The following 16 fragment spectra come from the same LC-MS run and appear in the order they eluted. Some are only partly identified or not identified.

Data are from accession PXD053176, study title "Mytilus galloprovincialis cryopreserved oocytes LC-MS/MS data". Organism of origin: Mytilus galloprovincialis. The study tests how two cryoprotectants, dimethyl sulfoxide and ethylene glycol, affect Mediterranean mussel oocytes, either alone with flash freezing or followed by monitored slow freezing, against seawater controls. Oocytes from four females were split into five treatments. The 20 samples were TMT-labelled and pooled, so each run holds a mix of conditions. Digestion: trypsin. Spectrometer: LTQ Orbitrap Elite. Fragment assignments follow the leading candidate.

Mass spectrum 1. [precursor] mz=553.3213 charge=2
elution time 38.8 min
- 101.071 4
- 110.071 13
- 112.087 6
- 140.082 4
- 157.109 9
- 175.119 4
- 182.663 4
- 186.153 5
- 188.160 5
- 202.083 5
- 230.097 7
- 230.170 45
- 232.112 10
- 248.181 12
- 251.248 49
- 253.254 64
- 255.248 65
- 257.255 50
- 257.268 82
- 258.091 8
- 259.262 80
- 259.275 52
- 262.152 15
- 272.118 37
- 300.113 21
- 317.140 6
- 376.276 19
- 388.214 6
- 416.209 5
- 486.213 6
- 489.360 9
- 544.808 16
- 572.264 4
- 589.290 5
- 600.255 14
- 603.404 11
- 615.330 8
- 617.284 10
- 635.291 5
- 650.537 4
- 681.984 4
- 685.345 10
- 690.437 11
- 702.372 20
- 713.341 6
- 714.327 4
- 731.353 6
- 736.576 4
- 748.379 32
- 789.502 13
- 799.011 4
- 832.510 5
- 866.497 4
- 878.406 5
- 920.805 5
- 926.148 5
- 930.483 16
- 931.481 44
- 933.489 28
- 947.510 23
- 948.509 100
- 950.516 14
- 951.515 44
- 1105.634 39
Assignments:
376.28  y1 +K[+229.1629]
489.36  y2 +I
603.40  y3 +N
690.44  y4 +S
789.50  y5 +V
317.14  b2 +RC[+57.0215]
416.21  b3 +V
617.28  b5 +SN
300.11  b2-NH3
486.21  b4-NH3
600.26  b5-NH3
713.34  b6-NH3
388.21  a3
589.29  a5
544.81  prec-NH3 2+
1105.63  prec
112.09  imm R-NH3
230.17  intact tag
Putative IDs:
#1 RC[+57.0215]VSNIK[+229.1629] - 0.75

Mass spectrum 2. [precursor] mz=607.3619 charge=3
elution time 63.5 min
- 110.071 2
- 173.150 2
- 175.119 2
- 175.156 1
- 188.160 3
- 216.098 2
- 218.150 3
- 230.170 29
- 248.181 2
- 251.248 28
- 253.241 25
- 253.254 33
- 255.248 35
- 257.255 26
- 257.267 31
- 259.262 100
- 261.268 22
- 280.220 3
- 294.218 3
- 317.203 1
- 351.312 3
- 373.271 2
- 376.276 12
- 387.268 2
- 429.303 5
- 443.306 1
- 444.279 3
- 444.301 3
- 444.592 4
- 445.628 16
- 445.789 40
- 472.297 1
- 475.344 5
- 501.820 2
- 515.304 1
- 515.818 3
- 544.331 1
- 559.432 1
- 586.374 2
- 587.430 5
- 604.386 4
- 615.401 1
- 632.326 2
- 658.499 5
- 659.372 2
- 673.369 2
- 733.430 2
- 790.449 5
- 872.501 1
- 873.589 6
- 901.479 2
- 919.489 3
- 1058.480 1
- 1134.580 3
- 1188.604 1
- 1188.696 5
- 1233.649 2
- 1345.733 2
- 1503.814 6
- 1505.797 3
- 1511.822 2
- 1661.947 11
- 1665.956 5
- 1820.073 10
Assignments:
376.28  y1 +K[+229.1629]
475.34  y2 +V
604.39  y3 +E
733.43  y4 +E
790.45  y5 +G
919.49  y6 +E
1134.58  y8 +SQ
1233.65  y9 +V
587.43  b1 +[+229.1629]-K[+229.1629]
294.22  b1 2+
387.27  b3 2+ +VS
515.82  b5 2+ +QE
544.33  b6 2+ +G
1345.73  b8 +EE
673.37  b8 2+
586.37  y3-H2O
901.48  y6-H2O
559.43  a1
658.50  a2
1820.07  prec
230.17  intact tag
Putative IDs:
#1 [+229.1629]-K[+229.1629]VSQEGEEVK[+229.1629] - 0.90
Formula: C71[13C]12H141N16[15N]3O25 | Precursor error: -1.1 ppm | From protein: Vitellogenin (MGAL_10B083961, A0A8B6F3S5)

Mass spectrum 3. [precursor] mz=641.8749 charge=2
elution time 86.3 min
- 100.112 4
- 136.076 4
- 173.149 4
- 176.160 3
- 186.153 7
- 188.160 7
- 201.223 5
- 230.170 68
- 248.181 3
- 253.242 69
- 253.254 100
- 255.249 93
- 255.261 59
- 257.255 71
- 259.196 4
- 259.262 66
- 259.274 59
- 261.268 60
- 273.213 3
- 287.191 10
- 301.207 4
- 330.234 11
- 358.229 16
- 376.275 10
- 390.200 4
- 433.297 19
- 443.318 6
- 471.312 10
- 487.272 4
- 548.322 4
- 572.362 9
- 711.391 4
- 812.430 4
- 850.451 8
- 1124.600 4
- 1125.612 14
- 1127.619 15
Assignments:
376.28  y1 +K[+229.1629]
433.30  y2 +G
548.32  y3 +N[+0.9840]
711.39  y4 +Y
812.43  y5 +T
287.19  b1 +[+229.1629]-G
358.23  b2 +A
471.31  b3 +L
572.36  b4 +T
850.45  b6 +YN[+0.9840]
259.20  a1
330.23  a2
443.32  a3
136.08  imm Y
230.17  intact tag
Putative IDs:
#1 [+229.1629]-GALTYN[+0.9840]GK[+229.1629] - 0.90
Formula: C52[13C]8H97N11[15N]2O17 | Precursor error: +1.4 ppm | From protein: Vitellogenin domain-containing protein (MGAL_10B060088, A0A8B6F476)

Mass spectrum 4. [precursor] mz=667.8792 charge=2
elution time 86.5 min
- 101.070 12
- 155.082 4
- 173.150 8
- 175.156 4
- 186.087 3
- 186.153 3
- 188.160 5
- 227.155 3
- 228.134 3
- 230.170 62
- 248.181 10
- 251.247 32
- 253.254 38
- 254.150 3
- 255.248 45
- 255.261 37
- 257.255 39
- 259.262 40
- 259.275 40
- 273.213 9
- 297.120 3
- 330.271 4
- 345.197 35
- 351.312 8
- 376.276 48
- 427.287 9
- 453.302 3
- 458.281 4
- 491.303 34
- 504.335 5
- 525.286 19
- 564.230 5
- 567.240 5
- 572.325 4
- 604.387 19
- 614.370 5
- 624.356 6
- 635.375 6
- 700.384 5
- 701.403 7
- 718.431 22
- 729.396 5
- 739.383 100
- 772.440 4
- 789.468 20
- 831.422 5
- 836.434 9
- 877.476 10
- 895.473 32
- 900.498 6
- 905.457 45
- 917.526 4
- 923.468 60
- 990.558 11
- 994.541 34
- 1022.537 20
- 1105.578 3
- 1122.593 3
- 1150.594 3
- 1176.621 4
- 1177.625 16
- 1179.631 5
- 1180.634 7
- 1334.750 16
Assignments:
376.28  y1 +K[+229.1629]
504.34  y2 +Q
635.38  y3 +M
877.48  y5 +NQ
990.56  y6 +I
345.20  b1 +[+229.1629]-N[+0.9840]
458.28  b2 +I
572.33  b3 +N
700.38  b4 +Q
831.42  b5 +M
1334.75  prec
101.07  imm Q
230.17  intact tag
Putative IDs:
#1 [+229.1629]-N[+0.9840]INQMQK[+229.1629] - 0.75

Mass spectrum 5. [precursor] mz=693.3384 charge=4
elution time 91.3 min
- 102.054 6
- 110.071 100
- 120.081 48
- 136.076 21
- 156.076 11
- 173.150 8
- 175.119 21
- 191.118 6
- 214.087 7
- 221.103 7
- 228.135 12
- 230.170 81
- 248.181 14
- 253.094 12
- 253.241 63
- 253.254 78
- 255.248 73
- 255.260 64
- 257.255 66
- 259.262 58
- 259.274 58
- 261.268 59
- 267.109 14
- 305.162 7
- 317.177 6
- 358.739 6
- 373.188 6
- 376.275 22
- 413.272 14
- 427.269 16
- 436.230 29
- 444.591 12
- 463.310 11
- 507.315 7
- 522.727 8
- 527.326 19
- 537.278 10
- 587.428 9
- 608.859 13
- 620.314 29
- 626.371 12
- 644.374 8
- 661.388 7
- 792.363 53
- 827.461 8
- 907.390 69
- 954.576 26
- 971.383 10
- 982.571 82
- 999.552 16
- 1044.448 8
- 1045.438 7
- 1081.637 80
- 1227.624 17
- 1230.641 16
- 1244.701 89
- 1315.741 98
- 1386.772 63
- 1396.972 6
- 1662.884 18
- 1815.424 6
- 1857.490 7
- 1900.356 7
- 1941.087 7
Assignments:
175.12  y1 +R
436.23  y3 +NF
537.28  y4 +T
971.38  y8
587.43  b1 +[+229.1629]-K[+229.1629]
358.74  b2 2+ +E
427.27  b3 2+ +H
982.57  b4 +E
1081.64  b5 +V
1244.70  b6 +Y
1315.74  b7 +A
1386.77  b8 +A
1662.88  b10 +FE
305.16  y2-NH3
620.31  y5-CH4SO
792.36  y7-CH4SO
907.39  y8-CH4SO
1044.45  y9-CH4SO
954.58  a4
102.05  imm E
110.07  imm H
120.08  imm F
136.08  imm Y
230.17  intact tag
Putative IDs:
#1 [+229.1629]-K[+229.1629]EHEVYAAFEHN[+0.9840]GDM[+15.9949]TNFR - 0.90
Formula: C116[13C]8H182N30[15N]2O38S | Precursor error: +0.8 ppm

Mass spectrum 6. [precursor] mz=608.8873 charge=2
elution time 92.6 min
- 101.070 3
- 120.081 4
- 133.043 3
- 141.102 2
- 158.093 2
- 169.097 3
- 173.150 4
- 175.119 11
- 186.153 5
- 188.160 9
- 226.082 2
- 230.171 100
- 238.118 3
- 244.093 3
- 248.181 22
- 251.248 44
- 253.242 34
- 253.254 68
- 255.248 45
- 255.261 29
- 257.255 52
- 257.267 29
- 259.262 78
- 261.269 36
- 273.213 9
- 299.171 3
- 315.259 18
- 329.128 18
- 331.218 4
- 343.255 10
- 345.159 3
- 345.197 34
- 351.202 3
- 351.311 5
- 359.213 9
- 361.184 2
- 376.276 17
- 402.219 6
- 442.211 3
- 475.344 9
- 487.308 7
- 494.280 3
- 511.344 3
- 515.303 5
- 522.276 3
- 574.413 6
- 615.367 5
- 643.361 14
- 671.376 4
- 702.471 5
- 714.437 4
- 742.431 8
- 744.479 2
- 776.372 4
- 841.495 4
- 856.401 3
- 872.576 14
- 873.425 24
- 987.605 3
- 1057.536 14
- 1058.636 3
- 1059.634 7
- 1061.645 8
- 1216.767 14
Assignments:
376.28  y1 +K[+229.1629]
475.34  y2 +V
574.41  y3 +V
702.47  y4 +Q
872.58  y6 +GI
345.20  b1 +[+229.1629]-N[+0.9840]
402.22  b2 +G
515.30  b3 +I
643.36  b4 +Q
742.43  b5 +V
841.50  b6 +V
487.31  a3
615.37  a4
714.44  a5
1216.77  prec
101.07  imm Q
230.17  intact tag
Putative IDs:
#1 [+229.1629]-N[+0.9840]GIQVVK[+229.1629] - 0.80

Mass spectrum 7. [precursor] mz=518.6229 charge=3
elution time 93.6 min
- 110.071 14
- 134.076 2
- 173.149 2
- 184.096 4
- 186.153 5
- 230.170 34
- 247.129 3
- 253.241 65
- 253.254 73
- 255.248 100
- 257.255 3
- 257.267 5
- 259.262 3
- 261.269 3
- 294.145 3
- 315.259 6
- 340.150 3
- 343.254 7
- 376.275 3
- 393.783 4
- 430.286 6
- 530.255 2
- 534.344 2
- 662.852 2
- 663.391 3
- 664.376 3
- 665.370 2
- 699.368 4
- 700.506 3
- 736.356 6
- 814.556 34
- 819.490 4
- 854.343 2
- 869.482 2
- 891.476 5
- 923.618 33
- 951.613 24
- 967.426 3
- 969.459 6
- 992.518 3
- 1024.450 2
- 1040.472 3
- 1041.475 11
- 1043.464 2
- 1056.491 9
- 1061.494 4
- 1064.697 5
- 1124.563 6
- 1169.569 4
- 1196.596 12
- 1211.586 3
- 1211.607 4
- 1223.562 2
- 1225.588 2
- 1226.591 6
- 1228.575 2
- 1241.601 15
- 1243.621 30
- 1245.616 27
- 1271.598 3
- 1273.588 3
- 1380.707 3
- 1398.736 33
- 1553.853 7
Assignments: none
Putative IDs: none found

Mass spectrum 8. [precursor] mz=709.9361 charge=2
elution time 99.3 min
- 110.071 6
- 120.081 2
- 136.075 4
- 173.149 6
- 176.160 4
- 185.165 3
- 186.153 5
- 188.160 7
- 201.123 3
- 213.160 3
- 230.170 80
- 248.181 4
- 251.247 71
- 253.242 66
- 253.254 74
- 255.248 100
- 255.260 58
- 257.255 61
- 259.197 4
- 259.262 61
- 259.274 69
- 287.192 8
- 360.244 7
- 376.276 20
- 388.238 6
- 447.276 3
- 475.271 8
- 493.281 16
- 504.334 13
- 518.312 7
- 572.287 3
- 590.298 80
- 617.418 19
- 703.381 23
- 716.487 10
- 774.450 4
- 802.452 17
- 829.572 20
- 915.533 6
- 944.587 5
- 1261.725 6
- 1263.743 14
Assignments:
376.28  y1 +K[+229.1629]
504.33  y2 +Q
617.42  y3 +L
716.49  y4 +V
829.57  y5 +I
287.19  b1 +[+229.1629]-G
388.24  b2 +T
475.27  b3 +S
590.30  b4 +N[+0.9840]
703.38  b5 +I
802.45  b6 +V
915.53  b7 +L
572.29  b4-H2O
259.20  a1
360.24  a2
447.28  a3
774.45  a6
230.17  intact tag
Putative IDs:
#1 [+229.1629]-GTSN[+0.9840]IVLQK[+229.1629] - 0.99
Formula: C57[13C]8H113N13[15N]2O19 | Precursor error: +2.1 ppm | From protein: Vitellogenin domain-containing protein (MGAL_10B076141, A0A8B6HLJ4)

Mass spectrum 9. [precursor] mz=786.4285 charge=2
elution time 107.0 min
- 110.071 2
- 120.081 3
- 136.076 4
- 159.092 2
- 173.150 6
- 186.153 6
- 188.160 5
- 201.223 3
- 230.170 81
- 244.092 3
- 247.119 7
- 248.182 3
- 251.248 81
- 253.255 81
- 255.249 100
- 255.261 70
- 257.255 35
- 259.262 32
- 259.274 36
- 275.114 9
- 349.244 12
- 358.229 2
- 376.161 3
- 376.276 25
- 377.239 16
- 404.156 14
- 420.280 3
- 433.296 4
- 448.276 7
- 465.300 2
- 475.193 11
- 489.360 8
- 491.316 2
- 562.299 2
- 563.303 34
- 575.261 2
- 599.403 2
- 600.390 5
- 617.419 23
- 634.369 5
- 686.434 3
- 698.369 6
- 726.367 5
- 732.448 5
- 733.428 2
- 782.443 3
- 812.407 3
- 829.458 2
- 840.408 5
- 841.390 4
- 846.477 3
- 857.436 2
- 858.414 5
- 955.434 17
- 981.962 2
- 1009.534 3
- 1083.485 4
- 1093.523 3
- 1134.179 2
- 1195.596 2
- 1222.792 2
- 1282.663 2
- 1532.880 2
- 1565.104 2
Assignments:
376.28  y1 +K[+229.1629]
489.36  y2 +I
617.42  y3 +Q
732.45  y4 +N[+0.9840]
377.24  b1 +[+229.1629]-F
448.28  b2 +A
563.30  b3 +D
726.37  b4 +Y
840.41  b5 +N
955.43  b6 +N[+0.9840]
1083.49  b7 +Q
600.39  y3-NH3
829.46  y5-NH3
349.24  a1
420.28  a2
698.37  a4
120.08  imm F
136.08  imm Y
230.17  intact tag
Putative IDs:
#1 [+229.1629]-FADYNN[+0.9840]QIK[+229.1629] - 0.99
Formula: C66[13C]8H112N14[15N]2O21 | Precursor error: +1.7 ppm | From protein: Vitellogenin domain-containing protein (MGAL_10B068583, A0A8B6DJL7)

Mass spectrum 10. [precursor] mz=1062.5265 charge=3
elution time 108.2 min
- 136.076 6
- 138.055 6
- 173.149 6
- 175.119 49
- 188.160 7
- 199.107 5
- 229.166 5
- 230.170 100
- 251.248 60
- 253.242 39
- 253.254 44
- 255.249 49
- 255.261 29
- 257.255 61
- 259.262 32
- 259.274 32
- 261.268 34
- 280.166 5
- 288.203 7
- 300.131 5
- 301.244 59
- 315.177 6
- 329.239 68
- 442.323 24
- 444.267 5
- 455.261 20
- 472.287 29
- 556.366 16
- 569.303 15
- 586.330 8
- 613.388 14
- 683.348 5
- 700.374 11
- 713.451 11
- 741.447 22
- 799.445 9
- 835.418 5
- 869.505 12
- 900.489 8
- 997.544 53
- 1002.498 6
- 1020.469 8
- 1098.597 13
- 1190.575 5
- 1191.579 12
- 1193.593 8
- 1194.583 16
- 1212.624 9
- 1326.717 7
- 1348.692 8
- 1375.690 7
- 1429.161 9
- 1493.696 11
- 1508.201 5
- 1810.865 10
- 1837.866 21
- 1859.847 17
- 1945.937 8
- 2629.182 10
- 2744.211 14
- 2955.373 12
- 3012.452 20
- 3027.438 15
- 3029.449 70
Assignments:
175.12  y1 +R
288.20  y2 +L
472.29  y4 +PS
586.33  y5 +N
700.37  y6 +N
799.45  y7 +V
900.49  y8 +T
1212.62  y11 +NTP
1375.69  y12 +Y
1837.87  y17
2744.21  y25
1429.16  y26 2+ +I
329.24  b1 +[+229.1629]-V
442.32  b2 +I
556.37  b3 +N
613.39  b4 +G
741.45  b5 +Q
869.51  b6 +Q
1098.60  b8 +QT
1348.69  b10 +ID[+21.9819]
1810.87  b15
455.26  y4-NH3
569.30  y5-NH3
683.35  y6-NH3
301.24  a1
713.45  a5
199.11  internal-TP
300.13  internal-NGQ
136.08  imm Y
230.17  intact tag
Putative IDs:
#1 [+229.1629]-VINGQQQTIDSSSSNYNTPTVNNPSLR with a sodium ion in place of a proton (+21.982 Da) (unlocalised) - 0.90
From protein: Hemicentin (MGAL_10B047027, A0A8B6FU41)

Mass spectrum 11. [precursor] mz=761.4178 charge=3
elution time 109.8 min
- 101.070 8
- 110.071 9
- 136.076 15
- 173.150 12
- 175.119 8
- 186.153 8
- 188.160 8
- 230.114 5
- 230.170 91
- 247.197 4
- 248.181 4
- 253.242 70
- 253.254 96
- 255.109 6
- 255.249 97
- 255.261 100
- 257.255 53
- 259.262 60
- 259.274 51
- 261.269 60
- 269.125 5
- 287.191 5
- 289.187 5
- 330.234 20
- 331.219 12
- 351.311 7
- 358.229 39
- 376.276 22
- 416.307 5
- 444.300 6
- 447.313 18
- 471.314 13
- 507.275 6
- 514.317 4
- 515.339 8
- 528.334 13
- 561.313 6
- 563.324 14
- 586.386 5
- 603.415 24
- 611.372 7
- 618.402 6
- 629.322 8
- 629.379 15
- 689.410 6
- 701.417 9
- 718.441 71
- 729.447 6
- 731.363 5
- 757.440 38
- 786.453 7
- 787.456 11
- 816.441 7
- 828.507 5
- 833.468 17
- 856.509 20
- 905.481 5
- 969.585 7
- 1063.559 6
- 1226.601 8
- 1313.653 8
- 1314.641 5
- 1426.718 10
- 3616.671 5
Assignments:
376.28  y1 +K[+229.1629]
447.31  y2 +A
603.42  y3 +R
718.44  y4 +D
833.47  y5 +N[+0.9840]
1063.56  y7 +TE
1313.65  y9 +SY
358.23  b1 +[+229.1629]-Q
471.31  b2 +L
528.33  b3 +G
629.38  b4 +T
757.44  b5 +Q
856.51  b6 +V
969.59  b7 +L
586.39  y3-NH3
701.42  y4-NH3
816.44  y5-NH3
611.37  b4-H2O
330.23  a1
729.45  a5
101.07  imm Q
136.08  imm Y
230.17  intact tag
Putative IDs:
#1 [+229.1629]-QLGTQVLSYTEN[+0.9840]DRAK[+229.1629] - 0.99
Formula: C93[13C]8H166N24[15N]2O33 | Precursor error: -0.2 ppm | From protein: Uncharacterized protein (MGAL_10B060635, A0A8B6GB76)

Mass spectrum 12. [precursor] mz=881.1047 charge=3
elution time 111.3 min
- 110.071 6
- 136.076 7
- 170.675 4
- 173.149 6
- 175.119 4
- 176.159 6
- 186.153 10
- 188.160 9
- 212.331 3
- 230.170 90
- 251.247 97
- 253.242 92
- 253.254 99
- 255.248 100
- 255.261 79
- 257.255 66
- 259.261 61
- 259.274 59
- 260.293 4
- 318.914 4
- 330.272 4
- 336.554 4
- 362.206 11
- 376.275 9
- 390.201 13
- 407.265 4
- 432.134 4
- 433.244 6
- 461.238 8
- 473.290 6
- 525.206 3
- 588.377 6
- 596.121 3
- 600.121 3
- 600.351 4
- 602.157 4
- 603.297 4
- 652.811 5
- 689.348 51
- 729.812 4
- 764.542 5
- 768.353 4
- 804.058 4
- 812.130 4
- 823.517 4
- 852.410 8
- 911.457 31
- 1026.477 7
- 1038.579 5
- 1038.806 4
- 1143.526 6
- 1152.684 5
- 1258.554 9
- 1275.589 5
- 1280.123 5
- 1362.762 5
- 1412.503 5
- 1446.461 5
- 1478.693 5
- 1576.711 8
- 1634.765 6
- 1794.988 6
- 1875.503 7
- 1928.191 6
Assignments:
376.28  y1 +K[+229.1629]
911.46  y6
1026.48  y7 +N[+0.9840]
390.20  b1 +[+229.1629]-C[+57.0215]
461.24  b2 +A
689.35  b4 +LD
852.41  b5 +Y
1143.53  b7 +YQ
1258.55  b8 +D
362.21  a1
433.24  a2
136.08  imm Y
230.17  intact tag
Putative IDs:
#1 [+229.1629]-C[+57.0215]ALDYYQDK[+229.1629]N[+0.9840]GGFNC[+57.0215]K[+229.1629] - 0.70

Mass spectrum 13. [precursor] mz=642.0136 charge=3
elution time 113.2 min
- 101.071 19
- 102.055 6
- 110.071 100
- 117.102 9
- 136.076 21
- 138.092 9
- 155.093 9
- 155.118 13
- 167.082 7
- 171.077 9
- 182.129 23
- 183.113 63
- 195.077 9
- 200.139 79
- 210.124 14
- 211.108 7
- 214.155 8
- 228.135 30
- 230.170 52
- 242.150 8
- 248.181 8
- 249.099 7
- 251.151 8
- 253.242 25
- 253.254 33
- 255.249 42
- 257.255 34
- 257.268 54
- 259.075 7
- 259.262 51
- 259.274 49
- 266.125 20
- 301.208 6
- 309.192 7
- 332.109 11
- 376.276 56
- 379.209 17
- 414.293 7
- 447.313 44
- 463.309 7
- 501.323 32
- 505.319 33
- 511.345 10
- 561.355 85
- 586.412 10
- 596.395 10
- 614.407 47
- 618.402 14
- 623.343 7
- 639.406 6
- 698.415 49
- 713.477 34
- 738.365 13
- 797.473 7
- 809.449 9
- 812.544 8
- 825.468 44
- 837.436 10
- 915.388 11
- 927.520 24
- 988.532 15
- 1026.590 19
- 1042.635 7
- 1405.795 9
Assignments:
376.28  y1 +K[+229.1629]
463.31  y2 +S
623.34  y3 +C[+57.0215]
738.37  y4 +D
837.44  y5 +V
511.35  b3 +[+229.1629]-PLA
639.41  b4 +Q
825.47  b6 +GE
988.53  b7 +Y
797.47  a6
101.07  imm Q
102.06  imm E
136.08  imm Y
230.17  intact tag
Putative IDs:
#1 [+229.1629]-PLAQGEYVVDC[+57.0215]SK[+229.1629] - 0.90
Formula: C79[13C]8H140N18[15N]2O26S | Precursor error: +0.6 ppm | From protein: Cathepsin D (MGAL_10B023626, A0A8B6D4C8)

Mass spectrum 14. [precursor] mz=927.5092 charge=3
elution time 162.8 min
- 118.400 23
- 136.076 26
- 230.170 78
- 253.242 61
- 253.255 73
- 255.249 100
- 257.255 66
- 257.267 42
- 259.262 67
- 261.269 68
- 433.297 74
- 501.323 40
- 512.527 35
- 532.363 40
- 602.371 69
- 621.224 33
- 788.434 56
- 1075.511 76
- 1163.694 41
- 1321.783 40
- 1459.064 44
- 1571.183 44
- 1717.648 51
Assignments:
433.30  y2 +GK[+229.1629]
532.36  y3 +V
1163.69  y9
501.32  b3 +[+229.1629]-ATV
602.37  b4 +T
788.43  b6 +AD
1075.51  b9 +N[+0.9840]GD
136.08  imm Y
230.17  intact tag
Putative IDs:
#1 [+229.1629]-ATVTADN[+0.9840]GDVGSSIVIAGYQVVGK[+229.1629] - 0.90
Formula: C116[13C]8H204N28[15N]2O41 | Precursor error: +1.7 ppm | From protein: Uncharacterized protein (MGAL_10B093466, A0A8B6BXC1)

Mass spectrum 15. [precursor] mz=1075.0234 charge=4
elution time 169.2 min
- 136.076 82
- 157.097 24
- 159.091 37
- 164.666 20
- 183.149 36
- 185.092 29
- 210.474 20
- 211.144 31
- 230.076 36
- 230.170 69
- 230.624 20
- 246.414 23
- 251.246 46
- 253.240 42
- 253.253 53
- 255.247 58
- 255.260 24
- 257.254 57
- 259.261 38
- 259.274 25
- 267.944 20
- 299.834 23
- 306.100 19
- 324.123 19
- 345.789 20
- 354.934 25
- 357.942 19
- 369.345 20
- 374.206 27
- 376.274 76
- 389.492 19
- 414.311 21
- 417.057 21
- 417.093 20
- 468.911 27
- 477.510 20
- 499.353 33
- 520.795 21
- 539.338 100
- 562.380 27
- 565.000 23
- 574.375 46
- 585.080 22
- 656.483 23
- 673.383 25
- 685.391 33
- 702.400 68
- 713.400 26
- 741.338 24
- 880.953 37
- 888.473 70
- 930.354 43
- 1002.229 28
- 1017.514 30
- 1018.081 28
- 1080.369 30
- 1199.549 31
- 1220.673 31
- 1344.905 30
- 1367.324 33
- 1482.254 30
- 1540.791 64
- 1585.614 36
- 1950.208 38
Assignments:
376.27  y1 +K[+229.1629]
539.34  y2 +Y
702.40  y3 +Y
888.47  y4 +W
1017.51  y5 +E
499.35  b2 +[+229.1629]-IR
713.40  b11 2+
1540.79  b12 +N[+0.9840]
880.95  b14 2+ +GY
230.08  internal-GN[+0.9840]G
374.21  internal-PLY
136.08  imm Y
159.09  imm W
230.17  intact tag
Putative IDs:
#1 [+229.1629]-IRPSQVTVEEGN[+0.9840]GYTLTC[+57.0215]EADGDPSPLYEWYYK[+229.1629] - 0.90
Formula: C187[13C]8H288N42[15N]2O63S | Precursor error: +0.7 ppm | From protein: Hemicentin (MGAL_10B047027, A0A8B6FU41)

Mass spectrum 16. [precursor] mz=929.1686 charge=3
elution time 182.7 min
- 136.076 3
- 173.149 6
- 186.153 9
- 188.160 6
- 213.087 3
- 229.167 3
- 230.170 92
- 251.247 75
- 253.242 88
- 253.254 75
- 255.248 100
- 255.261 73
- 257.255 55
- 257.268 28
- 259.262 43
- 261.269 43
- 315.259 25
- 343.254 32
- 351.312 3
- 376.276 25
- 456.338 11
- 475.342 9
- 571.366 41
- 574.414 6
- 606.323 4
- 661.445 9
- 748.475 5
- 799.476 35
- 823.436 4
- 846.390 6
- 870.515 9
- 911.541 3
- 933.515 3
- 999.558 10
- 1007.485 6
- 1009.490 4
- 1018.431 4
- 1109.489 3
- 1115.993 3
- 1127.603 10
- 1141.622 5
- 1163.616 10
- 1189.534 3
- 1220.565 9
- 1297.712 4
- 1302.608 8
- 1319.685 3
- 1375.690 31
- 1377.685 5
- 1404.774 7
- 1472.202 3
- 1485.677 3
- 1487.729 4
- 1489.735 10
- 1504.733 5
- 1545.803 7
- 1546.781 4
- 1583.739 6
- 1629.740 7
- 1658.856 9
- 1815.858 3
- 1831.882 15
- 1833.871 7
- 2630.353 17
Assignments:
376.28  y1 +K[+229.1629]
475.34  y2 +V
574.41  y3 +V
661.45  y4 +S
748.48  y5 +S
911.54  y6 +Y
1163.62  y8 +TE[+21.9819]
1375.69  y10 +PD
1545.80  y12 +GI
343.25  b1 +[+229.1629]-L
456.34  b2 +L
571.37  b3 +D
799.48  b5 +ID
870.52  b6 +A
999.56  b7 +E
1127.60  b8 +Q
1297.71  b10 +LG
315.26  a1
136.08  imm Y
230.17  intact tag
Putative IDs:
#1 [+229.1629]-LLDIDAEQLGIPDTEYSSVVK[+229.1629] and a sodium ion in place of a proton (+21.982 Da), position not fixed by the fragments - 0.90
From protein: DNA sliding clamp PCNA (MGAL_10B035021, A0A8B6DWP9)